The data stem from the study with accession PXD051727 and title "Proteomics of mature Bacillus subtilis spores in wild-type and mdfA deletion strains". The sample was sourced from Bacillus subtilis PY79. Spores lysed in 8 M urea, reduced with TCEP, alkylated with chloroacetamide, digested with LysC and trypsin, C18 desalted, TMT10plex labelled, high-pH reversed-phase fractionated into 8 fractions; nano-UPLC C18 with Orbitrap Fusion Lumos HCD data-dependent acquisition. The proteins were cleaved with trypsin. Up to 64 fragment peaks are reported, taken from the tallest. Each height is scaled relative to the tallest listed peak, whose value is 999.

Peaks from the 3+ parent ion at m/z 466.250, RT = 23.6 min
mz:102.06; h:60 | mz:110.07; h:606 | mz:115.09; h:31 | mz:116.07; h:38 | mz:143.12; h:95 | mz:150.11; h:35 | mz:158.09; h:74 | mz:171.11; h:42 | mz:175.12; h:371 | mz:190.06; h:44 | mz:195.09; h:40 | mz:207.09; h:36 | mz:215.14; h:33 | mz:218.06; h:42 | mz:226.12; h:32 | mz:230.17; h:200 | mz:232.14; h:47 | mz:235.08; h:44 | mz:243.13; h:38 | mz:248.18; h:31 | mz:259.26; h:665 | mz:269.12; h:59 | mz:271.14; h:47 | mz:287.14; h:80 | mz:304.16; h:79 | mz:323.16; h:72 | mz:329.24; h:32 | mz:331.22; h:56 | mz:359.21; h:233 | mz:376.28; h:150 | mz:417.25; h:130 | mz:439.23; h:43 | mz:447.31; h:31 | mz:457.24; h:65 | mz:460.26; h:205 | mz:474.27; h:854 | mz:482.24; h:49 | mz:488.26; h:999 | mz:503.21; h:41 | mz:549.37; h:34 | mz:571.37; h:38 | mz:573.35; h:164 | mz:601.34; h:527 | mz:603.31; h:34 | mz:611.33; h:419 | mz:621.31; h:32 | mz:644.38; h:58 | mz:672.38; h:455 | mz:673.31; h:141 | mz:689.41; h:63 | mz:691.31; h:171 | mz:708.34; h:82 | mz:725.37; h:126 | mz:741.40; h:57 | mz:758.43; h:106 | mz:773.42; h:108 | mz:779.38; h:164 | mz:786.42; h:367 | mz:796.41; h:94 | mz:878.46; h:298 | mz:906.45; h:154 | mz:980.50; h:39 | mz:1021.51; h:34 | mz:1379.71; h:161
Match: [TMT6plex]-EEIANHGLER
Match confidence: confident, 99%
Chemical formula: C56[13C]4H98N17[15N]O20; Monoisotopic mass: 1395.7309 Da; Intensity explained: 73%; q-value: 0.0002; From protein: GMP synthase [glutamine-hydrolyzing] (guaA, P29727); Protein positions: 421-430; Measured neutral mass: 1395.728 Da
Peak labels:
mz:102.06; h:60; annotation:E immonium | mz:110.07; h:606; annotation:H immonium | mz:115.09; h:31; annotation:unknown | mz:116.07; h:38; annotation:unknown | mz:143.12; h:95; annotation:internal GL-28 | mz:150.11; h:35; annotation:unknown | mz:158.09; h:74; annotation:y1-17 | mz:171.11; h:42; annotation:internal GL | mz:175.12; h:371; annotation:y1 | mz:190.06; h:44; annotation:unknown | mz:195.09; h:40; annotation:internal HG | mz:207.09; h:36; annotation:unknown | mz:215.14; h:33; annotation:internal EI-28 | mz:218.06; h:42; annotation:unknown | mz:226.12; h:32; annotation:unknown | mz:230.17; h:200; annotation:tag ion | mz:232.14; h:47; annotation:unknown | mz:235.08; h:44; annotation:unknown | mz:243.13; h:38; annotation:internal EI | mz:248.18; h:31; annotation:unknown | mz:259.26; h:665; annotation:unknown | mz:269.12; h:59; annotation:unknown | mz:271.14; h:47; annotation:unknown | mz:287.14; h:80; annotation:y2-17 | mz:304.16; h:79; annotation:y2 | mz:323.16; h:72; annotation:unknown | mz:329.24; h:32; annotation:unknown | mz:331.22; h:56; annotation:a1 | mz:359.21; h:233; annotation:b1 | mz:376.28; h:150; annotation:unknown | mz:417.25; h:130; annotation:y3 | mz:439.23; h:43; annotation:unknown | mz:447.31; h:31; annotation:unknown | mz:457.24; h:65; annotation:y4-17 | mz:460.26; h:205; annotation:a2 | mz:474.27; h:854; annotation:y4 | mz:482.24; h:49; annotation:b7-17^2 | mz:488.26; h:999; annotation:b2 | mz:503.21; h:41; annotation:unknown | mz:549.37; h:34; annotation:unknown | mz:571.37; h:38; annotation:unknown | mz:573.35; h:164; annotation:a3 | mz:601.34; h:527; annotation:b3 | mz:603.31; h:34; annotation:b9-17^2 | mz:611.33; h:419; annotation:y5 | mz:621.31; h:32; annotation:unknown | mz:644.38; h:58; annotation:a4 | mz:672.38; h:455; annotation:b4 | mz:673.31; h:141; annotation:unknown | mz:689.41; h:63; annotation:unknown | mz:691.31; h:171; annotation:unknown | mz:708.34; h:82; annotation:y6-17 | mz:725.37; h:126; annotation:y6 | mz:741.40; h:57; annotation:unknown | mz:758.43; h:106; annotation:a5 | mz:773.42; h:108; annotation:unknown | mz:779.38; h:164; annotation:y7-17 | mz:786.42; h:367; annotation:b5 | mz:796.41; h:94; annotation:y7 | mz:878.46; h:298; annotation:unknown | mz:906.45; h:154; annotation:b6-17 | mz:980.50; h:39; annotation:b7 | mz:1021.51; h:34; annotation:y9-17 | mz:1379.71; h:161; annotation:unknown